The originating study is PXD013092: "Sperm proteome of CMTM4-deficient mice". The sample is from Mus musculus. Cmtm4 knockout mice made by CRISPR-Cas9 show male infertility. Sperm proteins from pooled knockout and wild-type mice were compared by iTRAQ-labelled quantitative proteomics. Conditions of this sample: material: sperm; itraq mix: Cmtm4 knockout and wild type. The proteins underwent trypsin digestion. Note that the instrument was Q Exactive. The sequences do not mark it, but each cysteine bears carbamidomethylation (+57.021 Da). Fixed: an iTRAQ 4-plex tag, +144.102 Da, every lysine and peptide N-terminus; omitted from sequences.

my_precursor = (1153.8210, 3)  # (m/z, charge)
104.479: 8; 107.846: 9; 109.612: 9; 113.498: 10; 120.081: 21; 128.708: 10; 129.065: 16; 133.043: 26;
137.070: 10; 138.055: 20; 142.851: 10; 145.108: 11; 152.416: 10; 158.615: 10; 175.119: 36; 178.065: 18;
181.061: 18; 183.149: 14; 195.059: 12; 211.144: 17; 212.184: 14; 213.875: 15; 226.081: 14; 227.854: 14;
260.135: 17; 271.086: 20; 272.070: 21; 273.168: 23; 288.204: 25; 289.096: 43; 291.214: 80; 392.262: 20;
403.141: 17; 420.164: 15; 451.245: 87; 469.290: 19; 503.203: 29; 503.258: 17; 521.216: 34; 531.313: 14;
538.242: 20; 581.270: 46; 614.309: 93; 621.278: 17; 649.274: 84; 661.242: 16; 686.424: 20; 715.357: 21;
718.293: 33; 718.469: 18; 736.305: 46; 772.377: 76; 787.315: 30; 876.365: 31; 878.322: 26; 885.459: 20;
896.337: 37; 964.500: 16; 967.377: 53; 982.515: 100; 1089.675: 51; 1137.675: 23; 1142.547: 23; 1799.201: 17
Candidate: DCTQSCACTGGAVQCQNFQCPLGTYCK
Reliability: 99%
Mods: only the fixed ones; Share of listed intensity explained: 61%; Cleavages seen: 15 of 26; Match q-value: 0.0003; Order taken from the database: C8-Q19
Explained peaks:
* 120.081 = immonium F
* 129.065 = internal GA
* 133.043 = immonium C(cam)
* 145.108 = whole tag
* 183.149 = internal PL-CO
* 211.144 = internal PL
* 260.135 = b1
* 289.096 = internal QC
* 291.214 = y1
* 403.141 = internal CQN
* 420.164 = b2
* 451.245 = y2
* 503.203 = b3-H2O
* 521.216 = b3
* 614.309 = y3
* 621.278 = a4
* 649.274 = b4
* 715.357 = y4
* 718.293 = b5-H2O
* 736.305 = b5
* 772.377 = y5
* 878.322 = b6-H2O
* 885.459 = y6
* 896.337 = b6
* 964.500 = y7-H2O
* 967.377 = b7
* 982.515 = y7
* 1142.547 = y8